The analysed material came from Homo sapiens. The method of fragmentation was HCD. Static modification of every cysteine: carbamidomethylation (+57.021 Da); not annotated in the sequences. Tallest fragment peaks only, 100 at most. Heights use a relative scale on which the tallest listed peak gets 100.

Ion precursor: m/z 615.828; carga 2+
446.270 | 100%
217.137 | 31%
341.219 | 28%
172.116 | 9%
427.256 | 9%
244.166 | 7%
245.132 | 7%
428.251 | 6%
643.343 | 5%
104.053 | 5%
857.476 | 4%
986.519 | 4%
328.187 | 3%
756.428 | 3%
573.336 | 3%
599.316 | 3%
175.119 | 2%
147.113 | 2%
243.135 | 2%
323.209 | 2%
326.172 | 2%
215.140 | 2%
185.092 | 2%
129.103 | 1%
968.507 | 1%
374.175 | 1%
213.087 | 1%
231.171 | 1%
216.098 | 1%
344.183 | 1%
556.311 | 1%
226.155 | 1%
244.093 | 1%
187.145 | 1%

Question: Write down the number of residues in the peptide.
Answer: 11 residues long.

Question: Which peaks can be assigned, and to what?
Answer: 147.113 is y1, 244.166 is y2, 341.219 is y3, 428.251 is y4, 556.311 is y5, 643.343 is y6, 756.428 is y7, 857.476 is y8, 986.519 is y9, 245.132 is b2, 374.175 is b3, 129.103 is y1-H2O, 226.155 is y2-H2O, 323.209 is y3-H2O, 968.507 is y9-H2O, 217.137 is a2, 185.092 is int SP, 187.145 is int TL-CO, 215.140 is int TL, 216.098 is int SQ, 243.135 is int LE, 326.172 is int LET-H2O, 344.183 is int LET, 104.053 is immonium M

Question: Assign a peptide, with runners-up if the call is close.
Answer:
1. MLETLSQSPPK (almost certain)